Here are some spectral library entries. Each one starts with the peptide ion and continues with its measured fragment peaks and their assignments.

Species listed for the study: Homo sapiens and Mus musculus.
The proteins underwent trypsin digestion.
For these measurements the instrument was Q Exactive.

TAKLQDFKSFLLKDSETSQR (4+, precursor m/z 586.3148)
173.092	222	b2
173.128	436	?
175.118	198	y1
199.180	185	internal LL-CO
201.123	197	?
207.112	141	internal SF-CO
210.025	195	?
211.976	192	?
215.139	98	?
227.174	92	internal LL
229.986	186	?
235.107	180	internal SF
242.186	121	internal KL
243.133	114	?
260.041	80	?
260.105	105	?
276.170	101	internal FK
302.095	134	?
348.191	218	internal SFL
390.208	152	y3
396.259	82	b4-H2O
414.270	172	b4
457.288	151	?
475.730	264	y8++
485.272	103	internal KLQD
491.256	455	y4
494.615	115	?
532.271	151	y9++
542.328	82	b5
562.633	164	y14+++
562.966	192	y14+++ M+1
582.059	104	p-NH3++++
588.814	113	y10++
620.297	198	y5
632.335	89	?
637.986	82	?
657.355	360	b6
662.346	165	y11++
664.347	173	?
681.354	131	y17+++
681.690	200	y17+++ M+1
693.905	91	?
697.356	107	y12-NH3++
705.863	662	y12++
707.330	666	y6
718.382	111	?
724.051	278	y18+++
732.909	87	?
741.419	293	?
748.065	94	?
769.913	147	y13++
787.434	91	?
811.419	103	?
822.355	999	y7
830.453	167	?
886.923	105	?
887.415	163	?
894.472	93	?
900.959	97	y15++
911.458	146	?
912.461	311	?
950.453	444	y8
959.006	168	?
1063.539	189	y9
P(correct): 0.99

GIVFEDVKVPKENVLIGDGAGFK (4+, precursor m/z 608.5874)
171.113	472	b2
175.119	66	?
178.053	680	?
186.087	127	internal GAG
210.025	183	?
219.148	467	internal VF-CO
225.042	78	?
239.095	83	?
243.108	81	?
247.144	271	internal VF
247.968	77	?
249.124	103	internal FE-CO
270.181	157	b3
277.118	106	internal FE
283.990	409	?
289.938	67	?
294.181	94	y2
325.922	135	?
351.201	156	y3
389.221	142	?
392.144	200	internal FED
398.058	78	?
479.263	346	y5
491.214	205	internal VFED
495.262	529	?
521.251	115	?
536.797	69	y11-H2O++
568.305	195	internal PKENV
571.309	97	?
572.922	147	?
575.660	72	?
590.285	78	?
590.930	411	?
594.287	162	y6
629.349	97	y18+++
643.341	102	?
651.309	999	y7
678.880	101	?
681.392	204	internal PKENVL
718.374	170	?
721.388	143	y20+++
722.888	216	y14++
754.410	214	y21+++
764.393	739	y8
772.934	85	?
778.437	84	?
795.471	113	?
817.443	141	?
828.530	78	?
836.474	119	y16++
874.486	183	?
877.478	427	y9
908.551	66	?
943.514	79	y18++
987.558	65	b9
1000.038	65	?
1008.041	85	y19++
1008.542	130	y19++ M+1
1009.566	110	?
1030.581	67	?
1031.584	82	?
1138.610	111	?
1285.673	76	?
1444.771	173	y14
P(correct): 0.99

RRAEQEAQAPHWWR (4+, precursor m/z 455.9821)
129.102	999	?
130.065	107	?
133.061	148	?
134.993	126	?
136.075	921	?
136.085	89	?
147.113	153	?
153.004	90	?
159.092	120	immonium W
160.043	175	?
173.128	257	?
175.119	562	y1
183.149	197	?
201.124	127	?
207.124	97	?
210.026	170	?
211.009	148	?
215.138	87	?
220.925	90	?
249.158	139	?
251.150	100	?
265.118	246	?
272.170	105	?
293.113	246	?
303.178	162	?
338.936	139	?
342.672	179	y4++
359.723	138	?
361.197	204	y2
369.223	956	?
371.702	93	?
385.698	195	b6++
391.197	140	y5++
407.224	117	?
413.726	111	?
416.218	143	?
421.216	276	b7++
429.732	254	?
435.982	123	?
436.742	88	?
450.231	214	?
451.592	219	?
468.296	360	?
471.249	258	?
481.282	154	?
485.247	906	b8++
496.264	106	b4-NH3
506.768	434	?
520.764	559	b9++
537.825	257	?
547.277	561	y3
563.804	222	?
605.356	92	?
607.355	90	?
635.307	226	?
638.316	101	?
649.317	148	?
665.368	134	?
684.337	259	y4
726.397	103	?
748.402	195	?
781.384	278	y5
833.464	138	?
916.462	141	?
P(correct): 0.99

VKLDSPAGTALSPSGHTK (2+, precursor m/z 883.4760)
129.102	866	y1-H2O
175.119	113	?
228.170	314	b2
248.162	99	y2
270.182	204	?
272.174	67	?
323.242	89	b3-H2O
341.258	129	b3
385.211	109	internal LSPS
442.242	84	y4
444.247	81	internal KLDS
454.232	73	?
456.284	189	b4
472.242	187	?
543.312	300	b5
608.313	76	y6-H2O
612.323	158	y13++
626.326	408	y6
630.265	67	?
652.790	110	?
655.840	96	y14++
695.354	71	y7-H2O
713.352	340	y7
745.912	84	?
746.850	70	?
754.382	90	?
760.895	72	y16-H2O++
769.902	172	y16++
786.860	65	?
808.375	96	?
810.433	184	b17++
816.882	231	?
826.444	137	y8
829.888	169	?
831.412	66	?
833.950	184	y17++
838.396	68	?
838.890	530	?
851.906	164	?
860.899	344	?
861.924	77	?
865.456	156	?
873.917	152	?
874.465	550	p-H2O++
875.446	116	?
897.481	213	y9
940.509	66	b10
943.443	87	?
998.527	95	y10
1053.591	139	b11
1055.542	235	y11
1126.593	129	y12
1140.626	83	b12
1205.635	112	y13-H2O
1223.637	999	y13
1223.895	87	?
1241.616	118	?
1292.679	97	y14-H2O
1310.665	483	y14
1364.606	122	?
1407.689	116	y15-H2O
1425.699	381	y15
1538.788	313	y16
1727.896	74	?
P(correct): 0.99

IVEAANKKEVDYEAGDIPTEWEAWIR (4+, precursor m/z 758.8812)
210.025	55	?
213.159	305	b2
244.093	43	internal AGD
249.160	54	?
288.202	134	y2
293.112	45	internal YE
300.151	47	?
310.139	159	internal PTE-H2O
316.128	48	internal EW
328.149	123	internal PTE
342.201	124	b3
408.139	53	internal DYE
413.239	62	b4
430.721	45	y6++
474.281	238	y3
484.276	48	b5
536.197	55	?
545.318	570	y4
585.286	92	y9-H2O++
594.293	254	y9++
599.328	48	b11++
648.017	176	?
674.361	541	y5
696.321	43	?
709.872	48	?
745.377	80	b13++
752.339	43	?
760.843	107	?
766.414	100	?
766.905	47	?
810.385	43	?
823.457	44	?
846.731	44	?
857.915	51	b16-H2O++
858.426	63	?
858.966	45	?
860.439	738	y6
866.921	999	b16++
870.411	56	?
909.465	89	?
910.452	43	?
914.444	48	?
919.423	67	?
923.464	236	b17++
971.517	224	?
972.498	95	?
989.479	355	y7
1013.507	49	b19-H2O++
1082.646	51	?
1087.044	58	b20++
1090.527	343	y8
1100.513	175	?
1148.546	50	?
1169.569	258	y9-H2O
1187.583	377	y9
1197.649	56	b11
1248.614	43	?
1362.658	54	?
1433.677	51	?
1504.704	55	?
1520.662	64	?
1633.771	70	?
1634.747	51	?
1845.905	49	b17
P(correct): 0.99

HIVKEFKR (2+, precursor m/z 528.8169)
84.045	29	immonium E-H2O
84.081	587	immonium K-NH3
86.097	157	immonium L/I
87.056	39	?
88.040	57	?
101.071	49	?
101.108	80	immonium K
110.071	614	immonium H
120.081	33	immonium F
129.102	751	?
130.087	31	?
138.066	88	?
144.077	48	?
147.113	46	?
155.118	34	?
172.071	195	?
175.119	353	y1
178.134	65	?
184.071	30	?
185.165	32	?
197.164	83	?
206.128	35	?
215.114	57	?
223.155	999	a2
226.082	66	?
228.135	42	?
242.187	49	?
243.108	398	?
251.150	617	b2
332.207	146	b3-H2O
349.699	32	?
350.217	68	b3
354.214	37	y5++
374.214	142	?
450.282	80	y3
455.265	31	?
455.758	43	?
460.290	83	y7++
464.269	158	?
487.299	75	?
498.269	43	?
498.768	56	?
504.272	51	?
513.274	54	?
513.778	83	?
519.275	29	?
519.815	53	p-H2O++
520.316	82	?
579.322	71	y4
586.370	35	?
588.345	195	?
657.411	31	?
698.391	48	?
699.383	73	?
707.417	188	y5
716.403	328	?
744.435	110	?
789.463	34	y6-NH3
806.487	922	y6
815.472	752	?
886.510	42	?
919.568	208	y7
928.558	148	?
953.506	39	?
P(correct): 0.99